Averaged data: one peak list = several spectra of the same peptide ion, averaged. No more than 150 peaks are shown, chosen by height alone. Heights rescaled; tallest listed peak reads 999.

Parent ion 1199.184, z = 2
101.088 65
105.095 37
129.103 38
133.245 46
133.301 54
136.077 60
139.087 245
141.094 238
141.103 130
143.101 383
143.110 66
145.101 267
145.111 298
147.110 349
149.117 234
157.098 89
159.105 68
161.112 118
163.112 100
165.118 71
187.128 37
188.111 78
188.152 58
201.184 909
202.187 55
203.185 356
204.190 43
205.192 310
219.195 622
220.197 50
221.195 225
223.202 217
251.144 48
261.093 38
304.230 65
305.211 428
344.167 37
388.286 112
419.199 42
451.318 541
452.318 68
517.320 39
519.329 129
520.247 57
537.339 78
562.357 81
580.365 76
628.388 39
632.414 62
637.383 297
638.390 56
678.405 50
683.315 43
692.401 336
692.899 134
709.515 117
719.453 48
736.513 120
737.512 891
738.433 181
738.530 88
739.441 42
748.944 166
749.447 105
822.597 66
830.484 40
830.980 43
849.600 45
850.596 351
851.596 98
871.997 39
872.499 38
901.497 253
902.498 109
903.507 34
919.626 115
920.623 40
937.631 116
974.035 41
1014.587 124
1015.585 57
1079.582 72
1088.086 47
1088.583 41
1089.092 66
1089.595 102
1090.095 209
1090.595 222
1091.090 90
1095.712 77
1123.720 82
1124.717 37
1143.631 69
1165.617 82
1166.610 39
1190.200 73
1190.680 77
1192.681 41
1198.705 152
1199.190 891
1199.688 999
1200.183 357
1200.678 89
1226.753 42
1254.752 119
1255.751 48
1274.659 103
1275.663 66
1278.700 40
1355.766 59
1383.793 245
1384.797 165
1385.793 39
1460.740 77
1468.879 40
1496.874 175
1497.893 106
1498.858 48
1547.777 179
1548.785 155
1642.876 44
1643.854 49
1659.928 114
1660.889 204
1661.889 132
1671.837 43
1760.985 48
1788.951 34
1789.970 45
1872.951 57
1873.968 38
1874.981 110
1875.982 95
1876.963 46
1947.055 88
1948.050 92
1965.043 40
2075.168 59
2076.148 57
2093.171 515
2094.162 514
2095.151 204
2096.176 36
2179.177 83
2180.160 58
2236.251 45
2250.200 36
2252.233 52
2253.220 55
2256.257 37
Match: (itraq8)-K(itraq8)ISWMEIYTGEK(itraq8)
Assignment confidence: 0.99
Runners-up: nothing close
Formula: C89[13C]21H177N24[15N]3O29S; Monoisotopic mass: 2396.3542 Da; Backbone bonds with an ion: 11 of 11; From protein: Isocitrate dehydrogenase [NADP] (icd, P08200); Location: 62-73; Species: Escherichia coli; Order taken from the database: none
Annotation: y1 (451.318); y2 (580.365); y3 (637.383); y4 (738.433); y5 (901.497); y6 (1014.587); y7 (1143.631); y8 (1274.659); y9 (1460.740); y10 (1547.777); y11 (1660.889); b1 (737.512); b2 (850.596); b3 (937.631); b4 (1123.720); b5 (1254.752); b6 (1383.793); b6 2+ (692.401); b7 (1496.874); b7 2+ (748.944); b8 (1659.928); b8 2+ (830.484); b9 (1760.985); b11 (1947.055); b11 2+ (974.035); y2-H2O (562.357); y11-NH3 (1643.854); b3-H2O (919.626); b9-H2O 2+ (871.997); a1 (709.515); a2 (822.597); a4 (1095.712); a5 (1226.753); a7 (1468.879); precursor-H2O 2+ (1190.200); precursor-NH3 2+ (1190.680); precursor 2+ (1199.190); Imm-Y (136.077); intact tag (305.211); y1 iso1 (452.318); y3 iso1 (638.390); b6 2+ iso1 (692.899); y4 iso1 (739.441); b7 2+ iso1 (749.447); b8 2+ iso1 (830.980); b2 iso1 (851.596); b9-H2O 2+ iso1 (872.499); y5 iso1 (902.498); y5 iso2 (903.507); b3-H2O iso1 (920.623); y6 iso1 (1015.585); b4 iso1 (1124.717); precursor 2+ iso1 (1199.688); precursor 2+ iso2 (1200.183); precursor 2+ iso3 (1200.678); b5 iso1 (1255.751); y8 iso1 (1275.663); b6 iso1 (1384.797); b6 iso2 (1385.793); b7 iso1 (1497.893); y10 iso1 (1548.785); y11 iso1 (1661.889); b11 iso1 (1948.050)

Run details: Source organism: Escherichia coli. Fragmentation technique: HCD.